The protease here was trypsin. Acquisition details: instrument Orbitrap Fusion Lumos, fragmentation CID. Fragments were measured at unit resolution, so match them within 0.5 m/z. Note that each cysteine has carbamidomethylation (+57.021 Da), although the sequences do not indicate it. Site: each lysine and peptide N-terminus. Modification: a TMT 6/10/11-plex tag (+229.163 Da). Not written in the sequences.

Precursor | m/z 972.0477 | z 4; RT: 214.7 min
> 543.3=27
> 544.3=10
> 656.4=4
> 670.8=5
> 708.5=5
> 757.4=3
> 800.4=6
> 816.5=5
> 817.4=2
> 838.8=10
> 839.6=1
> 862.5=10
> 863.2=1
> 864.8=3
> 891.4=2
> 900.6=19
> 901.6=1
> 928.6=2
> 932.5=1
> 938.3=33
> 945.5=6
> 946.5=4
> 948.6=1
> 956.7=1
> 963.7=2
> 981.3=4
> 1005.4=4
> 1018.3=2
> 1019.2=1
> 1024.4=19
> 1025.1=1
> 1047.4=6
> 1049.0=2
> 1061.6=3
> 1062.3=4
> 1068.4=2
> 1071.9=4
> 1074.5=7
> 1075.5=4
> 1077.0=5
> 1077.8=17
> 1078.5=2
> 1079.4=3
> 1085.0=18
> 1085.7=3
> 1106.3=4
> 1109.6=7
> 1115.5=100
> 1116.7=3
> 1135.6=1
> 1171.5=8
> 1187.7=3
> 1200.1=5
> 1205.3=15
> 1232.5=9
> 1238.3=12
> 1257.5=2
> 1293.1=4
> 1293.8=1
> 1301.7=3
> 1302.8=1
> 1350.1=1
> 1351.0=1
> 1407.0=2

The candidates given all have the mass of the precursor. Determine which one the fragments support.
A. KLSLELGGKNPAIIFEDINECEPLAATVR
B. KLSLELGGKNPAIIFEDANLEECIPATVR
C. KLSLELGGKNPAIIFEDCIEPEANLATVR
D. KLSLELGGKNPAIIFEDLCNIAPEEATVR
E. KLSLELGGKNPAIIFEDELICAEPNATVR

B. For the b and y ions, the match counts are 17 for A, 29 for B, 18 for C, 15 for D and 18 for E.

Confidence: high, 99%
Ion assignments:
543.3	y5
544.3	y5 isotope
656.4	y6
816.5	y7
817.4	y7 isotope
838.8	b17^3
862.5	b18^3
900.6	b4
901.6	b4 isotope
945.5	y8
946.5	y8 isotope
1024.4	b22^3
1061.6	b14^2
1074.5	y9
1075.5	y9 isotope
1187.7	y10
1301.7	y11
1302.8	y11 isotope